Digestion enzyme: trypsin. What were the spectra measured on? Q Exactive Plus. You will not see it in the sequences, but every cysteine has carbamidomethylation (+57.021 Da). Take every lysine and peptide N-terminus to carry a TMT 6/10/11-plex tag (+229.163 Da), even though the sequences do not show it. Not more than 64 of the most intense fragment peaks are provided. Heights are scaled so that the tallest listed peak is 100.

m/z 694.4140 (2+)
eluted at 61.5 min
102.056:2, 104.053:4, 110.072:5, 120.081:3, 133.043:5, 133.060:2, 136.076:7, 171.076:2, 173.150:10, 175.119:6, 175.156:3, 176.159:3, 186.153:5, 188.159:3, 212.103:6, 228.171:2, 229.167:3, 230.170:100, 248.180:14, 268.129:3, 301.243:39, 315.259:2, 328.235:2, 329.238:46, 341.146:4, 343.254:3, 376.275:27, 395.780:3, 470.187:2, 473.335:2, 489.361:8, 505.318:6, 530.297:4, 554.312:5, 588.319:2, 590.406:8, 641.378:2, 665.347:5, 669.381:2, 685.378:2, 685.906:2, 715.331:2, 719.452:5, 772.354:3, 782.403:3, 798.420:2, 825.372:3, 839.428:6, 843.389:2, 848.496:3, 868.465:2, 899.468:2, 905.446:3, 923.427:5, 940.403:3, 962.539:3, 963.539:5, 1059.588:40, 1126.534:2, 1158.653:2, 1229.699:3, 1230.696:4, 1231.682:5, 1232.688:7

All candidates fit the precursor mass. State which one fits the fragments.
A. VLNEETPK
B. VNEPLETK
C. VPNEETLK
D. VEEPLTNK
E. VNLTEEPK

Answer: C

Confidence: 99%
Annotation: 230.170 is cleaved tag, 329.238 is b1, 1059.588 is y7, 301.243 is a1, 376.275 is y1, 590.406 is y3, 489.361 is y2, 719.452 is y4, 341.146 is int PNE, 530.297 is y7(2+), 962.539 is y6, 848.496 is y5, 102.056 is E immonium, 470.187 is int PNEE, 685.906 is prec-NH3(2+), 669.381 is b4, 798.420 is b5, 899.468 is b6, 641.378 is a4